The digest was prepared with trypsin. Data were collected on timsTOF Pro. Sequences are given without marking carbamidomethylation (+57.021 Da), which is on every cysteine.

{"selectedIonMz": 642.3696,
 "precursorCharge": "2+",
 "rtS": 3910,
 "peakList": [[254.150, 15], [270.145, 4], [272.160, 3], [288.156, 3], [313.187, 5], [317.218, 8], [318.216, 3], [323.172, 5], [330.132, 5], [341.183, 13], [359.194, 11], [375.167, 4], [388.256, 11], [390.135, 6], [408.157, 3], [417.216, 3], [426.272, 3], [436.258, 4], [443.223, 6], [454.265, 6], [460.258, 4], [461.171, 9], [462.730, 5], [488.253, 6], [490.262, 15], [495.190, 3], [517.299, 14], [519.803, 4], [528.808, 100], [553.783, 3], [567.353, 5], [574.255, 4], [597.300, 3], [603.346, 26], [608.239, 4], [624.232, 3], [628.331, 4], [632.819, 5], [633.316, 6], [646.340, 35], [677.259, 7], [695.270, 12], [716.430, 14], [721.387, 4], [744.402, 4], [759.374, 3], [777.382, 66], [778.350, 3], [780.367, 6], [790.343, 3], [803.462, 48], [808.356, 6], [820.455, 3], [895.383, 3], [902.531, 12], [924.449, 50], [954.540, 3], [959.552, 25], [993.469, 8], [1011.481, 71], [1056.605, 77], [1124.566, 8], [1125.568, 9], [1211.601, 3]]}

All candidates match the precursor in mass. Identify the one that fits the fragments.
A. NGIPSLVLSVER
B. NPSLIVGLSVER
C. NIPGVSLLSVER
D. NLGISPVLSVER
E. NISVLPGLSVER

Option C. For the b and y ions, the match counts are 3 for A, 2 for B, 8 for C, 4 for D and 4 for E.

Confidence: confident
Peak labels: 528.808 y10^2, 1056.605 y10, 803.462 y7, 603.346 y5, 959.552 y9, 490.262 y4, 254.150 int PGV, 716.430 y6, 341.183 int PGVS, 902.531 y8, 454.265 int PGVSL, 567.353 int PGVSLL, 519.803 y10-H2O^2